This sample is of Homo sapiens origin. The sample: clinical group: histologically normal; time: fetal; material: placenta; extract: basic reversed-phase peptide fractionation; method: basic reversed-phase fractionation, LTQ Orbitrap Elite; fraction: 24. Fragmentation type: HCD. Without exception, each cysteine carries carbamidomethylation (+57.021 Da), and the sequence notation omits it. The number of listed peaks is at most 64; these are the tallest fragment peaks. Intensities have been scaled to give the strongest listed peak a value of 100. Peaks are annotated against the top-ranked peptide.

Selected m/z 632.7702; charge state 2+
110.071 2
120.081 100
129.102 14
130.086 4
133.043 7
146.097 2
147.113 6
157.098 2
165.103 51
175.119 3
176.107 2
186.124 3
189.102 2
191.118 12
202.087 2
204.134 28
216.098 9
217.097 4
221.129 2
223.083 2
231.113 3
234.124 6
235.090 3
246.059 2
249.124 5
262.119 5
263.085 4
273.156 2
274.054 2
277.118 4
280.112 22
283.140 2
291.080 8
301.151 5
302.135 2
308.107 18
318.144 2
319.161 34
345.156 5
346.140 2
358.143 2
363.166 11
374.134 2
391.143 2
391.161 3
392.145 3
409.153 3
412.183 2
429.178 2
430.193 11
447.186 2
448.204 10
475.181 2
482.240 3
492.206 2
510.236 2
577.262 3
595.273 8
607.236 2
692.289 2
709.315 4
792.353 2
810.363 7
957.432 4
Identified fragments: 147.113 -> y1+; 204.134 -> y2+; 319.161 -> y3+; 448.204 -> y4+; 595.273 -> y5+; 709.315 -> y6+; 810.363 -> y7+; 957.432 -> y8+; 308.107 -> b2+; 129.102 -> y1-H2O+; 130.086 -> y1-NH3+; 186.124 -> y2-H2O+; 301.151 -> y3-H2O+; 302.135 -> y3-NH3+; 430.193 -> y4-H2O+; 577.262 -> y5-H2O+; 692.289 -> y6-NH3+; 792.353 -> y7-H2O+; 280.112 -> a2+; 216.098 -> TN internal; 221.129 -> FT-CO internal; 231.113 -> FT-H2O internal; 234.124 -> NF-CO internal; 249.124 -> FT internal; 262.119 -> NF internal; 277.118 -> FE internal; 345.156 -> FTN-H2O internal; 363.166 -> FTN internal; 374.134 -> FEN(deam)-H2O internal; 391.143 -> CFT-H2O internal; 391.161 -> NFE internal; 392.145 -> FEN(deam) internal; 409.153 -> CFT internal; 492.206 -> TNFE internal; 510.236 -> FTNF internal; 120.081 -> F immonium; 133.043 -> C(cam) immonium
Peptide call: FCFTNFEN(deam)GK, secure
Molecular formula: C57H77N13O18S | Bonds covered: 8 of 9 | Source protein: Fibrillin-2 (FBN2, P35556) | Observed mass: 1263.526 Da | Order not shown by the fragments: F1-C2